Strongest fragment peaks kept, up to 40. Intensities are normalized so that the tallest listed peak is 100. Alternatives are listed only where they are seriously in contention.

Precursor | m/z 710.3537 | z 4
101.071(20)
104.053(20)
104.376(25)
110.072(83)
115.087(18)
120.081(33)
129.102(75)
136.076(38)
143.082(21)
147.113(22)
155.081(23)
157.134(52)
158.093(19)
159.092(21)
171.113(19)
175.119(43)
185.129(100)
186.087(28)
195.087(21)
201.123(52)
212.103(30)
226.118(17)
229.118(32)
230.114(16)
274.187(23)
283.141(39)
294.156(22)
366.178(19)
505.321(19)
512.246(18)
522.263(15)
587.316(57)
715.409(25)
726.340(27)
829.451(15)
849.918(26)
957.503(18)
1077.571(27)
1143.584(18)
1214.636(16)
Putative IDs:
#1 LAVPGGATQVDMPSYHAWQNKPESVR - strong
Mods: none; Chemical formula: C125H192N36O38S; Calculated mass: 2837.3919 Da; Precursor error: -2.2 ppm; Protein match: Cell division protein ZapD (zapD, P67691); Order taken from the database: L1-A2, V3-M12, P13-H16, P22-S24
Peak labels: 175.119 (y1); 274.187 (y2); 587.316 (y5); 294.156 (y5^2); 715.409 (y6); 829.451 (y7); 957.503 (y8); 1143.584 (y9); 1214.636 (y10); 849.918 (y14^2); 185.129 (b2); 158.093 (y1-NH3); 157.134 (a2); 155.081 (internal-PG); 171.113 (internal-AV); 186.087 (internal-GGA); 212.103 (internal-PGG); 230.114 (internal-TQ); 283.141 (internal-PGGA); 512.246 (internal-PGGATQ); 101.071 (imm. Q); 104.053 (imm. M); 110.072 (imm. H); 136.076 (imm. Y); 159.092 (imm. W)

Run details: Taxonomy: Bordetella bronchiseptica. Experimental condition: material: cells; medium: Stainer-Scholte medium. Protein digestion was performed with trypsin. Instrument = Q Exactive.